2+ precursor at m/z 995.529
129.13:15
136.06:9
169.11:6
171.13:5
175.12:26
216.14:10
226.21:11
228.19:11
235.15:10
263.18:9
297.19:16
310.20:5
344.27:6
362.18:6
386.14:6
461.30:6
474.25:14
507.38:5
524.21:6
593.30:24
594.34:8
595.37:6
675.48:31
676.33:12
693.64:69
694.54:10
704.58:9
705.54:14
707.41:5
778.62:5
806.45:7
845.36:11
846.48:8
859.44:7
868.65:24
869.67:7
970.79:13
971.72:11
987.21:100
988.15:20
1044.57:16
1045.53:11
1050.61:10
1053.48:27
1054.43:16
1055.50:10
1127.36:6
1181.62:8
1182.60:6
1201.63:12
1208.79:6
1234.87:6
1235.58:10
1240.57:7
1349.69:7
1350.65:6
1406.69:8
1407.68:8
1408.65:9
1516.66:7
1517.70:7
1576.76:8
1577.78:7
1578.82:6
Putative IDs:
  VYVQDKLREQGAELWR | 0.99
Backbone bonds with an ion: 6 of 15 | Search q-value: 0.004 | Precursor neutral mass: 1989.043 Da
Identified fragments: 136.06: immonium Y, 175.12: y1, 235.15: a2, 263.18: b2, 362.18: b3, 474.25: y3, 693.64: y11 2+, 705.54: a6, 859.44: y7, 1240.57: y10-NH3, 1516.66: b13, 1517.70: b13 M+1

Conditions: Proteolytic enzyme: trypsin. Precursors were fragmented using HCD; instrument: Orbitrap Fusion. MS2 resolution: low (0.5 m/z tolerance).